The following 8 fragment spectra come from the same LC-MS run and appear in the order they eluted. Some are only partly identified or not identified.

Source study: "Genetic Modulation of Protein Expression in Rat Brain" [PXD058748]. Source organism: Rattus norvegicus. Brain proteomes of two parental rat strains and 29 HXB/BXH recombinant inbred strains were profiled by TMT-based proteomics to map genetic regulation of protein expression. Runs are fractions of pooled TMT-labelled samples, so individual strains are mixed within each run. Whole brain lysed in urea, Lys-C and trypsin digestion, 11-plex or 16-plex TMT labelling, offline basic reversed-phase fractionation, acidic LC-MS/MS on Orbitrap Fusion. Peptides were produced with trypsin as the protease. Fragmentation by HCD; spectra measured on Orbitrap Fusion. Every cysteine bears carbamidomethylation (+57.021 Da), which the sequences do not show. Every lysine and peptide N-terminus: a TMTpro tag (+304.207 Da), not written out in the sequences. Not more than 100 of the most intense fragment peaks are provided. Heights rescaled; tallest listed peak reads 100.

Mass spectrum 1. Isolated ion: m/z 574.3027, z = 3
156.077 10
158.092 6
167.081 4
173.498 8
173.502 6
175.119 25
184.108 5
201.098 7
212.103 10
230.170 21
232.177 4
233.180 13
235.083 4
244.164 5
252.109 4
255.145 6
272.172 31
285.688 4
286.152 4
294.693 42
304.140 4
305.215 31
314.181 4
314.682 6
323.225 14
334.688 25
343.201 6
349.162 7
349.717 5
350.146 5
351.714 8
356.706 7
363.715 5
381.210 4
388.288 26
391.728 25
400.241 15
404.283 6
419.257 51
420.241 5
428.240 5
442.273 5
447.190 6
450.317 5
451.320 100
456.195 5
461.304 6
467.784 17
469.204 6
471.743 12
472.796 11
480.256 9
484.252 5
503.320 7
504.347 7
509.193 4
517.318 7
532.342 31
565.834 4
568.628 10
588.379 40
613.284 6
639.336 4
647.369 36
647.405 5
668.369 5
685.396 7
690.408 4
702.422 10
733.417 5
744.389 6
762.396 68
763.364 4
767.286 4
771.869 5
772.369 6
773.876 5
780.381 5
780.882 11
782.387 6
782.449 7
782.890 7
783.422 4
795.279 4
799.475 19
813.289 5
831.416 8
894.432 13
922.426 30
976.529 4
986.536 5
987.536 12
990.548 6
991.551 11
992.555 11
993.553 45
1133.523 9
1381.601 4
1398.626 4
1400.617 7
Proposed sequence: NIDDCPNHK [99%]
Theoretical neutral mass: 1719.8859 Da | Error: +0.2 ppm | Bond coverage: 8 of 8 | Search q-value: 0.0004
Explained peaks: y1 (451.320), b4 (762.396), b1 (419.257), y2++ (294.693), y2 (588.379), b3 (647.369), b2 (532.342), whole tag (305.215), b5 (922.426), y4-NH3++ (391.728), y4 (799.475), y4++ (400.241), a5 (894.432), y5-NH3++ (471.743), internal-PN (212.103), parent-NH3+++ (568.628), y3 (702.422), b7 (1133.523), y5++ (480.256), y3++ (351.714), a2 (504.347), y3-NH3 (685.396), y4-NH3 (782.449), internal-PNH (349.162), b4-H2O (744.389), y3-NH3++ (343.201), internal-PN-CO (184.108), internal-CPNH (509.193), internal-NH (252.109)

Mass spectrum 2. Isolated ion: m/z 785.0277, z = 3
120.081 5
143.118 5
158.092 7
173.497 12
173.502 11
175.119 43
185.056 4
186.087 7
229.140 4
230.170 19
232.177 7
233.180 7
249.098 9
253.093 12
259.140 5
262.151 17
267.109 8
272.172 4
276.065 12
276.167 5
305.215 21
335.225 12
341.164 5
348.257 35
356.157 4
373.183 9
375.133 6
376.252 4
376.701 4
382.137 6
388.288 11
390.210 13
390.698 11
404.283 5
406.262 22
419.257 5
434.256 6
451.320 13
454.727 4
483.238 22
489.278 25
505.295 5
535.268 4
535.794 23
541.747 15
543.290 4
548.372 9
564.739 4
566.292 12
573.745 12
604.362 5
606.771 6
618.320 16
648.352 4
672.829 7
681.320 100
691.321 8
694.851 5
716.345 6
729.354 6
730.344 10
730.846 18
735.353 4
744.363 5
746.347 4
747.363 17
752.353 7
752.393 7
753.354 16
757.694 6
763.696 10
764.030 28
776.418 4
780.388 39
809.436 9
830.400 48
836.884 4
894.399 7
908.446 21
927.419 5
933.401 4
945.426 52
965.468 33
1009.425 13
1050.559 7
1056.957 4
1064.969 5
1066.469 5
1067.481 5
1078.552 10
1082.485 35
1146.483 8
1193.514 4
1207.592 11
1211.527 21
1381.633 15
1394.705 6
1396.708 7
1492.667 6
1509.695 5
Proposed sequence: TCDVQGLEHDM(ox)EEVNTR [99%]
Theoretical neutral mass: 2352.0647 Da | Error: -1.4 ppm | Bond coverage: 16 of 16 | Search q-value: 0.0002
Explained peaks: b3 (681.320), y8-CH4SO (945.426), y7-CH4SO (830.400), y1 (175.119), b4 (780.388), y9-CH4SO (1082.485), b6 (965.468), y4 (489.278), b1 (406.262), whole tag (305.215), b5 (908.446), y10-CH4SO (1211.527), b10++ 13C (730.846), y6 (747.363), y5 (618.320), y12-CH4SO (1381.633), y9-CH4SO++ (541.747), y8 (1009.425), y3 (390.210), y9++ (573.745), b2 (566.292), b8 (1207.592), b10++ (730.344), parent-CH4SO+++ (763.696), b7 (1078.552), y3-NH3 (373.183), y9 (1146.483), y7 (894.399), y1-NH3 (158.092), b9++ (672.829), a4 (752.393), a7 (1050.559), internal-CDV (375.133), y6-H2O (729.354), internal-EHD (382.137), y2-NH3 (259.140), y13-CH4SO (1509.695), y2 (276.167), y14++ (836.884), y9-H2O++ (564.739)

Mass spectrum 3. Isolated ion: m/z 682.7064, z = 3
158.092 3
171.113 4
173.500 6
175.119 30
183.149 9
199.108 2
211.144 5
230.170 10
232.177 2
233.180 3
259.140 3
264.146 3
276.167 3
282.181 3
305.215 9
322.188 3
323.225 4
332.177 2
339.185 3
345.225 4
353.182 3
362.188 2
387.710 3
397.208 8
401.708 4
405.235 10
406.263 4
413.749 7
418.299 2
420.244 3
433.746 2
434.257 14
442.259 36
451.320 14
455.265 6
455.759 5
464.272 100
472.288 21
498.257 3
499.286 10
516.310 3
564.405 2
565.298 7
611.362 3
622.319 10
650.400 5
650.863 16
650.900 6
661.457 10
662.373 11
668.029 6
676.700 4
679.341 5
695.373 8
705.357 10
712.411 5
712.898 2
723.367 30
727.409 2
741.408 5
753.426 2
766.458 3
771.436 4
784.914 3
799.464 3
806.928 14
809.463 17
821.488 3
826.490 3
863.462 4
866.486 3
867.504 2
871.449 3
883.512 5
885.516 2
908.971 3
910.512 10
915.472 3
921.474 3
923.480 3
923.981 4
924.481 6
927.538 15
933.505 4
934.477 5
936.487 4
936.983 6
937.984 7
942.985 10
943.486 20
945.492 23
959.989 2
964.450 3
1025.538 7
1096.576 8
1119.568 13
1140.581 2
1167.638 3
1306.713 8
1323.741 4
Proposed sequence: EMGTPLADTPTRPVTR [99%]
Theoretical neutral mass: 2045.0900 Da | Error: +3.6 ppm | Bond coverage: 10 of 15 | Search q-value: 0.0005
Explained peaks: y8++ (464.272), b4 (723.367), y1 (175.119), y4 (472.288), y7-NH3 (809.463), y8 (927.538), b1 (434.257), y15++ (806.928), b8 (1119.568), y12++ (662.373), b3 (622.319), y7-NH3++ (405.235), y8-NH3 (910.512), b4-H2O (705.357), internal-PL-CO (183.149), whole tag (305.215), a4 (695.373), y12-NH3 (1306.713), internal-PLAD (397.208), y10-NH3 (1096.576), b2 (565.298), y9-NH3 (1025.538), y7++ (413.749), y4-NH3 (455.265), y14++ (741.408), internal-PL (211.144), y6-NH3 (712.411), y8-NH3++ (455.759), a1 (406.263), y12 (1323.741), internal-TP-CO (171.113), parent-H2O+++ (676.700), b6 (933.505), y7 (826.490), internal-PLA (282.181), y2 (276.167), y1-NH3 (158.092), y5-NH3 (611.362), internal-PLADT (498.257), y2-NH3 (259.140), internal-TP (199.108), y13++ (712.898)

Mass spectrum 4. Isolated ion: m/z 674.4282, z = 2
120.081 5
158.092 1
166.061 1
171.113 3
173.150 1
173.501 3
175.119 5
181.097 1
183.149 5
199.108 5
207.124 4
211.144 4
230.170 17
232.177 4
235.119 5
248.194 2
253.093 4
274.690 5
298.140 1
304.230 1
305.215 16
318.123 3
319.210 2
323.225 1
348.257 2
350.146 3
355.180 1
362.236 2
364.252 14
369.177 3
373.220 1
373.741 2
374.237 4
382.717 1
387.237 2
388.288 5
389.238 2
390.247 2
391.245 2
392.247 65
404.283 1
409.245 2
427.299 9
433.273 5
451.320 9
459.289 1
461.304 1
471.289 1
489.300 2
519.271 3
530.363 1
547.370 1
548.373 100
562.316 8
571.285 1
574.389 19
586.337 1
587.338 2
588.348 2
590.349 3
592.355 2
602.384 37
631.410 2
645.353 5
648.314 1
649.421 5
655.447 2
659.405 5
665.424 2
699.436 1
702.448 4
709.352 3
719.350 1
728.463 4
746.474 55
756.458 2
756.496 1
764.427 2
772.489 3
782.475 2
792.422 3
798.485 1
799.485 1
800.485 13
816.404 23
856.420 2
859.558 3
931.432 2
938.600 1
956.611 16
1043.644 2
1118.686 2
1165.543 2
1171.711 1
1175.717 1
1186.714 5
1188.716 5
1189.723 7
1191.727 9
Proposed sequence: SPLPTPK [75%]
Explained peaks: y2 (548.373), b1 (392.247), y4 (746.474), b3 (602.384), a3 (574.389), whole tag (305.215), y6 (956.611), a1 (364.252), b5 (800.485), y1 (451.320), y3 (649.421), internal-PT (199.108), internal-PL-CO (183.149), internal-PL (211.144), y4-H2O (728.463), y5 (859.558), internal-PT-CO (171.113), a5 (772.489), parent-H2O++ (665.424), y4++ (373.741), internal-PLPT (409.245), b2 (489.300), b5-H2O (782.475), y3-H2O (631.410), b2-H2O (471.289), internal-PT-H2O (181.097), y6-H2O (938.600), a2 (461.304), y2-H2O (530.363), b4 (699.436)
Likely also present: QEM(ox)FPHDPAEALCR, 3+, precursor 674.32. Ions: y1 (175.119), y4 (519.271), b2 (562.316), y5 (648.314), b3 (709.352), y6 (719.350), y7 (816.404), b4 (856.420), y8 (931.432), y10 (1165.543)

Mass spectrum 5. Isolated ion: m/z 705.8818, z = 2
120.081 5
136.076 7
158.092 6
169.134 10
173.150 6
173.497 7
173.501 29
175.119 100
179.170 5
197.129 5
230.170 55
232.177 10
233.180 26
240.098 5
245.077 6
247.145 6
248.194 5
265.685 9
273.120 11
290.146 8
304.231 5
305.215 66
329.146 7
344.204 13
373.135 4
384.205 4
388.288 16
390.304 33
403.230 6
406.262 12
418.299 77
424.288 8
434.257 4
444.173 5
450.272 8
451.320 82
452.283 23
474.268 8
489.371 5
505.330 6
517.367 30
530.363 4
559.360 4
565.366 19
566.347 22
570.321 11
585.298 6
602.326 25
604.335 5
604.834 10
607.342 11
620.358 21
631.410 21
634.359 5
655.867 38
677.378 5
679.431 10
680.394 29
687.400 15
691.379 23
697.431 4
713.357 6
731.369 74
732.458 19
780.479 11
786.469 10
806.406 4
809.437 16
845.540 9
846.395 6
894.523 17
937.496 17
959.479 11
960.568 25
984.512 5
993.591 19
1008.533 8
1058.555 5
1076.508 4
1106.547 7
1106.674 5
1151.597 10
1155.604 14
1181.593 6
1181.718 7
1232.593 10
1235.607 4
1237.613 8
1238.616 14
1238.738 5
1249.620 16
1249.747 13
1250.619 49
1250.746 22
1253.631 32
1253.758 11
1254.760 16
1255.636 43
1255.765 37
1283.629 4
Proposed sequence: FLDEQAIDR [99%]
Theoretical neutral mass: 1409.7475 Da | Error: +1.1 ppm | Bond coverage: 8 of 8 | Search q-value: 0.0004
Explained peaks: y1 (175.119), y6 (731.369), whole tag (305.215), b3 (680.394), y5 (602.326), b1 (452.283), b2 (565.366), b5 (937.496), b4 (809.437), y8 (959.479), y2-NH3 (273.120), a1 (424.288), y4 (474.268), b6 (1008.533), y2 (290.146), internal-EQA (329.146), y6-H2O (713.357), y1-NH3 (158.092), y3 (403.230), y7 (846.395), y5-NH3 (585.298), internal-DEQA (444.173), immonium F (120.081), internal-DEQ (373.135)

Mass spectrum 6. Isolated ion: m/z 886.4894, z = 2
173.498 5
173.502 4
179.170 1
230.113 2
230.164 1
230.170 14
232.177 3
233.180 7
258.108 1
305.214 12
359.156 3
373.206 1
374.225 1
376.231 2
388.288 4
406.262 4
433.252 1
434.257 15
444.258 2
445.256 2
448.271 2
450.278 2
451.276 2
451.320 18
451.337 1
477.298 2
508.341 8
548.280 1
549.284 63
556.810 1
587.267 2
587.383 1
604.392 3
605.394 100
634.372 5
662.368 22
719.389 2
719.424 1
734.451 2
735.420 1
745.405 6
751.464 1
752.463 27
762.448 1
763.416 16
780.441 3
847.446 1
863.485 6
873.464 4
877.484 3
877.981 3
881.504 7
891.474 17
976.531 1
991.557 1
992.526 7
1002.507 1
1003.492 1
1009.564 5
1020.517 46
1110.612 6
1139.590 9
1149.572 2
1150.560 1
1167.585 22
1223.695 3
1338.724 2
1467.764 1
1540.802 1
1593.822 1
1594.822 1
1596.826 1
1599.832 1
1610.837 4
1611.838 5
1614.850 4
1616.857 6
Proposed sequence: EDITQEFPGK [99%]
Theoretical neutral mass: 1770.9649 Da | Error: -0.4 ppm | Bond coverage: 9 of 9 | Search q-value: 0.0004
Explained peaks: y3 (605.394), b2 (549.284), b6 (1020.517), y4 (752.463), b3 (662.368), b7 (1167.585), y1 (451.320), b5 (891.474), b4 (763.416), b1 (434.257), whole tag (305.214), a7 (1139.590), y2 (508.341), a6 (992.526), y5 (881.504), y7 (1110.612), a5 (863.485), b4-H2O (745.405), a3 (634.372), y6 (1009.564), b5-H2O (873.464), a1 (406.262), parent-NH3++ (877.981), internal-TQE (359.156), parent-H2O++ (877.484), y8 (1223.695), internal-TQ (230.113), y9 (1338.724), y4-H2O (734.451), b7-H2O (1149.572), internal-QE (258.108), y6-H2O (991.557), b6-H2O (1002.507), y3-H2O (587.383), b7-NH3 (1150.560), a4 (735.420), b6-NH3 (1003.492)

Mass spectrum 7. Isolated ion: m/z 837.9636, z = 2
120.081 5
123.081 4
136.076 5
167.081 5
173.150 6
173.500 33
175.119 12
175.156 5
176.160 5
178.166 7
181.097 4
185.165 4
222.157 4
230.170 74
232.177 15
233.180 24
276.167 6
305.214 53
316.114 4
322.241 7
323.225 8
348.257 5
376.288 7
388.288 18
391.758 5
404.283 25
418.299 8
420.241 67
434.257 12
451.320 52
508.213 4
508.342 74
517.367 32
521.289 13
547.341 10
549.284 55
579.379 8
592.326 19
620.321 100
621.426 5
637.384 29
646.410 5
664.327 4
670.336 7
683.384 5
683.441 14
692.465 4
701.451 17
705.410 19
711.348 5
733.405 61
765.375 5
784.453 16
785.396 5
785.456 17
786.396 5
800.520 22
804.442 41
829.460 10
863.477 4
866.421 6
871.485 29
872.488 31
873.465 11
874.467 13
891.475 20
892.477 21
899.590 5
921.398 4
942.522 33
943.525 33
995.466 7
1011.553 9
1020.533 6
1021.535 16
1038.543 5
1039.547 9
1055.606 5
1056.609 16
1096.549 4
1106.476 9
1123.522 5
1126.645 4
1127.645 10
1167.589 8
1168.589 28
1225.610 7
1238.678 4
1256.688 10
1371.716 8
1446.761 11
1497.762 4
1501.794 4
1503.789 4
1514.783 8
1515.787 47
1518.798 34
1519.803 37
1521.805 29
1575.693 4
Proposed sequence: DEAIASFEGK [99%]
Theoretical neutral mass: 1673.9121 Da | Error: +0.3 ppm | Bond coverage: 9 of 9 | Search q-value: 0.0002
Explained peaks: b3 (620.321), y2 (508.342), b1 (420.241), b4 (733.405), b2 (549.284), whole tag (305.214), y1 (451.320), b5 (804.442), y6 13C (943.525), y6 (942.522), y5 13C (872.488), y5 (871.485), y3 (637.384), b6 13C (892.477), b6 (891.475), a4 (705.410), a3 (592.326), y4 (784.453), a2 (521.289), b6-H2O (873.465), b8 (1167.589), b7-H2O (1020.533), b7 (1038.543), immonium F (120.081), y7 (1055.606), y8 (1126.645), a6 (863.477)

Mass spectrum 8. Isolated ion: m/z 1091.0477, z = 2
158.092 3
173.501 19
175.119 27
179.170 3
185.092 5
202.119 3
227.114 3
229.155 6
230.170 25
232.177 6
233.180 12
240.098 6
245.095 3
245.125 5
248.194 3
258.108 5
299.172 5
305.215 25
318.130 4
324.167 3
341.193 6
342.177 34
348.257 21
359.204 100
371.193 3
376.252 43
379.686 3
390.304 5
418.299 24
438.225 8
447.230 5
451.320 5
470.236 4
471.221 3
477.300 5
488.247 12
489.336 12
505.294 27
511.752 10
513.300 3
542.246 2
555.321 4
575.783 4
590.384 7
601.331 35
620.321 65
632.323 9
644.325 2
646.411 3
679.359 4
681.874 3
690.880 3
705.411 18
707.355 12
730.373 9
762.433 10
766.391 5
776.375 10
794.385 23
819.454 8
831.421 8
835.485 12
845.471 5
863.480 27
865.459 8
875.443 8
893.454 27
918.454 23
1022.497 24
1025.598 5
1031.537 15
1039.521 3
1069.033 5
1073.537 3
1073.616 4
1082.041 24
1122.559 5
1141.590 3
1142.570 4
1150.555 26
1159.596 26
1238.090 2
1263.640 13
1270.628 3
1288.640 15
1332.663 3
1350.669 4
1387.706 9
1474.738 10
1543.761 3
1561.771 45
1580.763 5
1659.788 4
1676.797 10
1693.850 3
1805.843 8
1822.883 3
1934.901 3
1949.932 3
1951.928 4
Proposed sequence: AEDSSVEQLSTEIEPSR [99%]
Theoretical neutral mass: 2180.0769 Da | Error: +1.8 ppm | Bond coverage: 15 of 16 | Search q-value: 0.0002
Explained peaks: y3 (359.204), b3 (620.321), y14 (1561.771), b1 (376.252), y5 (601.331), y3-NH3 (342.177), b6 (893.454), b2 (505.294), y1 (175.119), b8 (1150.555), y10 (1159.596), whole tag (305.215), parent-H2O++ (1082.041), b7 (1022.497), b5 (794.385), y8 (918.454), a1 (348.257), y11 (1288.640), y9 (1031.537), b9 (1263.640), y4 (488.247), b4 (707.355), y13 (1474.738), y15 (1676.797), b5-H2O (776.375), y6 (730.373), y12 (1387.706), b6-H2O (875.443), a6 (865.459), y16 (1805.843), y7 (831.421), internal-EQ-H2O (240.098), y3-H2O (341.193), a5 (766.391), internal-EQ (258.108), a8 (1122.559), b12 (1580.763), y2-NH3 (245.125), a2 (477.300), internal-PS (185.092), a4 (679.359), y10-NH3 (1142.570), internal-STE (318.130), y4-H2O (470.236), b10 (1350.669), y4-NH3 (471.221), b14 (1822.883), y10-H2O (1141.590), y14-H2O (1543.761), b10-H2O (1332.663), y11-H2O (1270.628), internal-EQL (371.193), b13 (1693.850), y1-NH3 (158.092)